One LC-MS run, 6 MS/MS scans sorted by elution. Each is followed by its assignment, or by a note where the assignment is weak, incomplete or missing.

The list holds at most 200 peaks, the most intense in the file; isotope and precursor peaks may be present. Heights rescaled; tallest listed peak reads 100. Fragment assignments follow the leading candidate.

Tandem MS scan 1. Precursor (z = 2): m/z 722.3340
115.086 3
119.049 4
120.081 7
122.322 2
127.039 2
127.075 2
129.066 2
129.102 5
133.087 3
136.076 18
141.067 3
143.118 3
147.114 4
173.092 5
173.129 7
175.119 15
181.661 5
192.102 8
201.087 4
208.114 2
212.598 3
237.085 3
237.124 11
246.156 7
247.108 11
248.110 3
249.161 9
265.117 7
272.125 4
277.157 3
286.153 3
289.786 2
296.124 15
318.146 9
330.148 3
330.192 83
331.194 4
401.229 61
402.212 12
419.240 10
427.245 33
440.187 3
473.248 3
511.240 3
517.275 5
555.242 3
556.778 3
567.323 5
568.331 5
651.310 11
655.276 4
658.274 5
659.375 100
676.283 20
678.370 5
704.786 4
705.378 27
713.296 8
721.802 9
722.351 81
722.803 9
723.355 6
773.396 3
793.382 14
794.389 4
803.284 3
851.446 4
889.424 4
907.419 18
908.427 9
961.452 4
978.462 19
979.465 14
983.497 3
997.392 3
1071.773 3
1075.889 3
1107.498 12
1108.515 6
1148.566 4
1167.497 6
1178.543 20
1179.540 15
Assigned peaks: 175.119 y1; 246.156 y2; 651.310 y5; 793.382 y7; 907.419 y8; 978.462 y9; 1107.498 y10; 1178.543 y11; 265.117 b2; 889.424 y8-H2O; 247.108 b2-H2O; 318.146 b3-H2O; 237.124 a2; 272.125 internal AEA; 120.081 imm(F); 136.076 imm(Y); 248.110 b2-H2O 13C; 794.389 y7 13C; 908.427 y8 13C; 979.465 y9 13C; 1179.540 y11 13C
Interpretation: YTAEANAAFEEAR selected as M+1
Certainty: 99%
Modifications: none | Formula: C62H91N17O23 | Monoisotopic mass: 1441.6474 Da | Explained intensity: 26%

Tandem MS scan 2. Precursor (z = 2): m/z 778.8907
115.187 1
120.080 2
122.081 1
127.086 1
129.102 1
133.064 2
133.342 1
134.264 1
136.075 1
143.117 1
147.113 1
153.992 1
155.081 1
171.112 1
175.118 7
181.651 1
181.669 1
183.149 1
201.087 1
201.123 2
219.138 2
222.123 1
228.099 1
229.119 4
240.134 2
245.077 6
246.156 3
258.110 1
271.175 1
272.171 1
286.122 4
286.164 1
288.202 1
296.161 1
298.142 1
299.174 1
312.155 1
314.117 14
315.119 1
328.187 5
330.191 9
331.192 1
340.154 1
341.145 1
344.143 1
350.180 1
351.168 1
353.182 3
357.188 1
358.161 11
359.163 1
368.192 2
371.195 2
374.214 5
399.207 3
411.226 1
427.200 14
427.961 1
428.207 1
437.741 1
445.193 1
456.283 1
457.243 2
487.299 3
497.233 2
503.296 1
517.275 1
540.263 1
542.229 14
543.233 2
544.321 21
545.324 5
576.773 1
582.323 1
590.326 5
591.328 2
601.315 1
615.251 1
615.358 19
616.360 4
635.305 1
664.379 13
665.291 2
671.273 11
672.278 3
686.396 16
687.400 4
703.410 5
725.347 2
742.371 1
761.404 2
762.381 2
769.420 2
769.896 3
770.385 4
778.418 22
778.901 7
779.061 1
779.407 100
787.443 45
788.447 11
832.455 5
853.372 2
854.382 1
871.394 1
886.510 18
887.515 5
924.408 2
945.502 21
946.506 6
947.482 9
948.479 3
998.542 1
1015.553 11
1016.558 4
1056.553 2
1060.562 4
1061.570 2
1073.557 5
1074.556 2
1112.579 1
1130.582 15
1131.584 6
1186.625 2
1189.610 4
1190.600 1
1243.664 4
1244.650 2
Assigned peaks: 175.118 y1; 246.156 y2; 374.214 y3; 487.299 y4; 544.321 y5; 615.358 y6; 686.396 y7; 787.443 y8; 886.510 y9; 1015.553 y10; 1130.582 y11; 1243.664 y12; 314.117 b3; 427.200 b4; 542.229 b5; 671.273 b6; 871.394 b8; 357.188 y3-NH3; 1112.579 y11-H2O; 853.372 b8-H2O; 924.408 b9-H2O; 286.122 a3; 399.207 a4; 770.385 precursor-NH3(2+); 143.117 internal AV-CO; 171.112 internal AV; 201.123 internal VT; 229.119 internal LD; 245.077 internal DE; 299.174 internal GLQ; 328.187 internal VLD; 344.143 internal DEV; 358.161 internal LDE; 445.193 internal DEVT; 315.119 b3 13C; 359.163 internal LDE 13C; 428.207 b4 13C; 543.233 b5 13C; 545.324 y5 13C; 616.360 y6 13C; 672.278 b6 13C; 687.400 y7 13C; 788.447 y8 13C; 854.382 b8-H2O 13C; 887.515 y9 13C; 1016.558 y10 13C; 1131.584 y11 13C
Interpretation: C[+39.9949]AVLDEVTAAGLQAR
Certainty: 70%
Other possibilities: another sequence or form [30%]

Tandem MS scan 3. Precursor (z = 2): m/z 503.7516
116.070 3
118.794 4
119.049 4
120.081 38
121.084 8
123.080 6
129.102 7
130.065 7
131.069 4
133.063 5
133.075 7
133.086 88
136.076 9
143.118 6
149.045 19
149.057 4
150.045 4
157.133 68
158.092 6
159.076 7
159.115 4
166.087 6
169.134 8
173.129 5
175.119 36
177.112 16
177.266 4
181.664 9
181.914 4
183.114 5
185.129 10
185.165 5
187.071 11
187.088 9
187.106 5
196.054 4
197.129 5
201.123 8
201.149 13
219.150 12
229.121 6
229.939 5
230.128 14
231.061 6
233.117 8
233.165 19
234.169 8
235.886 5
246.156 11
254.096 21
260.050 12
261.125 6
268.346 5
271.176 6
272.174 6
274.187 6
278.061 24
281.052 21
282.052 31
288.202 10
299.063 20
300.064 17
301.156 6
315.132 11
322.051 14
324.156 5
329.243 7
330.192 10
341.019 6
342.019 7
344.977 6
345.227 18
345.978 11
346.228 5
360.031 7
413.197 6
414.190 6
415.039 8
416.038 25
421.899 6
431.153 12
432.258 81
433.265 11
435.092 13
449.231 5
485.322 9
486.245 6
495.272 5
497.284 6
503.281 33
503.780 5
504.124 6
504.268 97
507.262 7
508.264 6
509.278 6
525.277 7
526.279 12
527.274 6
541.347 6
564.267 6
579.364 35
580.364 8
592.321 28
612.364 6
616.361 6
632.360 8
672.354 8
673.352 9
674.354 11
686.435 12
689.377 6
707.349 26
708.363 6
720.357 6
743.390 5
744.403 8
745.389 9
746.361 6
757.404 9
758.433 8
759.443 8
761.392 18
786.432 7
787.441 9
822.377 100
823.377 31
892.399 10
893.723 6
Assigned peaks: 175.119 y1; 246.156 y2; 345.227 y3; 592.321 y5; 707.349 y6; 822.377 y7; 185.129 b2; 158.092 y1-NH3; 157.133 a2; 346.228 y3 13C; 823.377 y7 13C
Interpretation: AIDDGW[+3.9949]VAR
Certainty: 90%
Modifications: oxidation to kynurenine on W6 | Formula: C43H67N13O15 | Monoisotopic mass: 1005.4880 Da | Precursor mass error: +0.7 ppm | Explained intensity: 20%

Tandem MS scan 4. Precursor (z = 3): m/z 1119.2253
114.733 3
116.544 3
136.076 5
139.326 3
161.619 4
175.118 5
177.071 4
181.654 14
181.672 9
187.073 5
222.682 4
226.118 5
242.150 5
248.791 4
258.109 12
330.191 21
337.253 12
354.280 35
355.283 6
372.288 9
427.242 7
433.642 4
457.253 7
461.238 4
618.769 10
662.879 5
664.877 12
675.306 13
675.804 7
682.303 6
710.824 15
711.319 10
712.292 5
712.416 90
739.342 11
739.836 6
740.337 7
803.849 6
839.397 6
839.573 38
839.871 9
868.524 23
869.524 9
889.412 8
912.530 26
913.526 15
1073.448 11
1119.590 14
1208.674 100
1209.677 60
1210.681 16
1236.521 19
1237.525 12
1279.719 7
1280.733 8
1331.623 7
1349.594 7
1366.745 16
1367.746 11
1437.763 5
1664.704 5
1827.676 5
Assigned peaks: 175.118 y1; 912.530 y10; 1208.674 y14; 1279.719 y15; 1366.745 y16; 1437.763 y17; 1073.448 b12; 1236.521 b13; 1349.594 b14; 226.118 internal PAG; 242.150 internal LAG; 258.109 internal DAA; 136.076 imm(Y); 913.526 y10 13C; 1209.677 y14 13C; 1210.681 y14 13C2; 1237.525 b13 13C; 1280.733 y15 13C; 1367.746 y16 13C
Interpretation: LAMPSSGN[+0.9840]GDAAYLAGEAVAAASAPAGAPATAGIGAVR
Certainty: 50%
Other possibilities: another sequence or form [50%]

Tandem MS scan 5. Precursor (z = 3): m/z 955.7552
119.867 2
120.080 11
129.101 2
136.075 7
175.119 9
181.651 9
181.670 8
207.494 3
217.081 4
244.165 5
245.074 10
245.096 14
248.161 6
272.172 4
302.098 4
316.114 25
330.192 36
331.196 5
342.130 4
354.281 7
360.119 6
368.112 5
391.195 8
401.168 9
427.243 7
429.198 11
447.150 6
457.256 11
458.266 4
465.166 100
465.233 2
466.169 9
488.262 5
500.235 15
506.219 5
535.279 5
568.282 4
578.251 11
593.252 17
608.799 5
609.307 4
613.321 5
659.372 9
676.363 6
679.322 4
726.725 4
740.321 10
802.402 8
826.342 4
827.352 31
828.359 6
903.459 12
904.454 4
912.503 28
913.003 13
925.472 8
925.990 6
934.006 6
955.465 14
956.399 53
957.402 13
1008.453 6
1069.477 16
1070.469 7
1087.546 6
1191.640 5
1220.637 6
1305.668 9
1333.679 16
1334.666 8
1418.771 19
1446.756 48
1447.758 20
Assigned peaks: 175.119 y1; 391.195 y3; 506.219 y4; 593.252 y5; 740.321 y6; 827.352 y7; 1069.477 y9; 245.074 b2; 316.114 b3; 429.198 b4; 500.235 b5; 613.321 b6; 217.081 a2; 120.080 imm(F); 828.359 y7 13C
Interpretation: DEALALQGSGFDFSNDEIESFSDTDR
Certainty: 90%
Modifications: none | Formula: C121H177N31O50 | Monoisotopic mass: 2864.2261 Da | Precursor mass error: +6.2 ppm | Explained intensity: 22%

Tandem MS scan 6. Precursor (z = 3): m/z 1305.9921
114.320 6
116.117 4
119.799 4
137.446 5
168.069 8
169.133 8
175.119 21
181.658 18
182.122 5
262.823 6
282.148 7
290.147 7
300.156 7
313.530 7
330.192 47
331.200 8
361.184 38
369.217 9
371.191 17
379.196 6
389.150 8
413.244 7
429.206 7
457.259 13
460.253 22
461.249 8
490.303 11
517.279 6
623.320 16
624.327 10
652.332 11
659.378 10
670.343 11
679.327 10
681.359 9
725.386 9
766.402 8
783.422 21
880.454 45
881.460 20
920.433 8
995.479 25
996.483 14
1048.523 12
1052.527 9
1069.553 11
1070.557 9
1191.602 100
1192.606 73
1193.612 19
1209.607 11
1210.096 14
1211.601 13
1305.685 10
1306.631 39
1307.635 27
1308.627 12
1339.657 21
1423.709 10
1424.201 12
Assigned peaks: 175.119 y1; 290.147 y2; 361.184 y3; 460.253 y4; 623.320 y5; 880.454 y8; 995.479 y9; 1191.602 y11; 371.191 b3; 670.343 b6; 783.422 b7; 1069.553 b10; 652.332 b6-H2O; 766.402 b7-NH3; 1052.527 b10-NH3; 282.148 internal PTT-H2O; 300.156 internal PTT; 389.150 internal C[+57.0215]ID; 413.244 internal PTTI; 624.327 y5 13C; 881.460 y8 13C; 996.483 y9 13C; 1070.557 b10 13C; 1192.606 y11 13C; 1193.612 y11 13C2
Interpretation: IEQPTTIGQTPPTTALSGIGSGGGLC[+57.0215]IDPVDGSLYVADR selected as M+2
Certainty: 90%
Modifications: carbamidomethylation on C26 | Formula: C168H273N45O60S | Monoisotopic mass: 3912.9415 Da | Explained intensity: 57%

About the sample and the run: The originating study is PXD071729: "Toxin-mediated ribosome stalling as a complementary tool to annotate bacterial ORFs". In terms of species, the sample is from Mycobacterium tuberculosis H37Rv. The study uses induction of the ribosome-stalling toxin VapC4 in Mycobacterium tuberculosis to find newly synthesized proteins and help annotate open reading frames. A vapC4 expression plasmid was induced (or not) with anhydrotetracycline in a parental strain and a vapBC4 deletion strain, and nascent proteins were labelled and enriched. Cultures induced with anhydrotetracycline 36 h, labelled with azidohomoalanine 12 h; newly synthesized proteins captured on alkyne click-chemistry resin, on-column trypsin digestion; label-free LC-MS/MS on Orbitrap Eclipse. Peptides were produced with trypsin as the protease. MS/MS acquired on Orbitrap Eclipse.